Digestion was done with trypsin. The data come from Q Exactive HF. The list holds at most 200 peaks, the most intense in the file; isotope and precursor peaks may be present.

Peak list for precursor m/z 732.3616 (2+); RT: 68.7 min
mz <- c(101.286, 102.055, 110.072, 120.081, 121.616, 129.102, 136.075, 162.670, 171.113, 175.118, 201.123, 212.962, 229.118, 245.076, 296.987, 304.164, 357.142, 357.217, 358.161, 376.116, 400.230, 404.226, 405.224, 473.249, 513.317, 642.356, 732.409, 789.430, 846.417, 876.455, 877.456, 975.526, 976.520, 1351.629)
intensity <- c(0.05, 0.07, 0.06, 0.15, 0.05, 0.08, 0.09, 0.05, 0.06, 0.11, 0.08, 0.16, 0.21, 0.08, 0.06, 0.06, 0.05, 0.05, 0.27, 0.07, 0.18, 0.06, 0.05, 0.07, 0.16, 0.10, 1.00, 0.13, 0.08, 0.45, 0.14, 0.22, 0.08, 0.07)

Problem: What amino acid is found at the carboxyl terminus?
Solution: R, arginine.

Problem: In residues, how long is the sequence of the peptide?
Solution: It has 12 residues.

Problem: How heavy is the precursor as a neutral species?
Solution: Taking the proton mass 1.00728 off the m/z and then multiplying by 2 gives 1462.709 Da.

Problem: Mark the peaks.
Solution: 175.118 (y1 +R) | 400.230 (y3 +PQ) | 513.317 (y4 +L) | 642.356 (y5 +E) | 789.430 (y6 +F) | 876.455 (y7 +S) | 975.526 (y8 +V) | 229.118 (b2 +ID) | 358.161 (b3 +E) | 201.123 (a2) | 245.076 (internal DE) | 376.116 (internal DEM) | 102.055 (immonium E) | 120.081 (immonium F) | 877.456 (y7 13C) | 976.520 (y8 13C)

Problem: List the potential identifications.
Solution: IDEMVSFELPQR
ID confidence: 99%
Alternatives: n/a

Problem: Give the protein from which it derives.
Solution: ATPase family AAA domain-containing protein 3 (ATAD3, A7YWC4), residues 466 to 477; it is shared, with other genes numbering 1.

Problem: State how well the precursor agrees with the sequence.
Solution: m/z calculated: 732.3636. Resulting error: -2.7 ppm.